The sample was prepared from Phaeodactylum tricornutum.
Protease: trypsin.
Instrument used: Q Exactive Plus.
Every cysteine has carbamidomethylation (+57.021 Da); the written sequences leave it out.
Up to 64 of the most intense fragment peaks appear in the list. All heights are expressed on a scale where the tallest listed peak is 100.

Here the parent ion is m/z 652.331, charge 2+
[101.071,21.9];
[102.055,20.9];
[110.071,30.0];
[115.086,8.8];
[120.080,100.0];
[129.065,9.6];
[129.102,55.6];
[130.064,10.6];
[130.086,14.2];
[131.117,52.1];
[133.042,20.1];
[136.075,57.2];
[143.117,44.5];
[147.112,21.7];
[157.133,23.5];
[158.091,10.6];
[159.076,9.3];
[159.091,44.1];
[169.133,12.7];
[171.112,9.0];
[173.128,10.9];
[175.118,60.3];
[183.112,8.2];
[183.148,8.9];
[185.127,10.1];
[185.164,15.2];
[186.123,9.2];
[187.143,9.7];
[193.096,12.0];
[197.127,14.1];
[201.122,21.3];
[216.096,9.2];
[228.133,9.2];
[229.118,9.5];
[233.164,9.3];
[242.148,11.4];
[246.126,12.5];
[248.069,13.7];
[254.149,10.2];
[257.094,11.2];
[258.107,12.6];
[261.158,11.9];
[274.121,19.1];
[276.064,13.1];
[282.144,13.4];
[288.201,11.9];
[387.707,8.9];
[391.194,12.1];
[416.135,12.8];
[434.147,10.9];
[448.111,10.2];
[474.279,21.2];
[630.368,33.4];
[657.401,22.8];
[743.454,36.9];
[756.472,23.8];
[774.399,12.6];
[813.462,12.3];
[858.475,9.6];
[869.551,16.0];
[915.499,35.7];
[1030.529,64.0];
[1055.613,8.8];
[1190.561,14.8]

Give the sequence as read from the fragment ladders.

Precursor m/z = 652.331, charge = 2+, neutral mass = 1302.647 Da.

y fragments, read from the C-terminus, starting with one water and one proton (19.018):
y1 175.118: +156.100 = R
y2 288.201: +113.083 = L/I
y3 474.279: +186.078 = W
y(n) 630.368: +156.089 = possibly R, or G + V
y(n) 743.454: +113.086 = L/I
y(n) 858.475: +115.021 = D
y(n) 915.499: +57.024 = G
y(n) 1030.529: +115.030 = D
y(n) 1190.561: +160.032 = C(+57.02)
Going from the last y ion to the whole peptide (MH+): 113.09 = L/I

What the steps support is LCDGDL[gap 156.089]WLR; they leave the rest open. Mass does not tell L from I, so L stands for either.

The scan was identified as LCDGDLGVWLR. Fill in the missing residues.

156.089: GV, 156.090 by calculation
Total: 1302.639 Da calculated, 1302.647 Da from the precursor.

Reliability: strong, 90%
Peak labels:
- y9, 1030.529
- y1, 175.118
- imm(W), 159.091
- y6, 743.454
- y8, 915.499
- y5, 630.368
- y3, 474.279
- imm(C(cam)), 133.042
- b2, 274.121
- y10, 1190.561
- a2, 246.126
- y2, 288.201
- y1-NH3, 158.091
- internal-CDGD, 448.111
- y7, 858.475
Probably mixed in: CSWLVVQALAR (2+, m/z 651.85): b2 248.069, b3 434.147, y6 657.401, y7 756.472, y8 869.551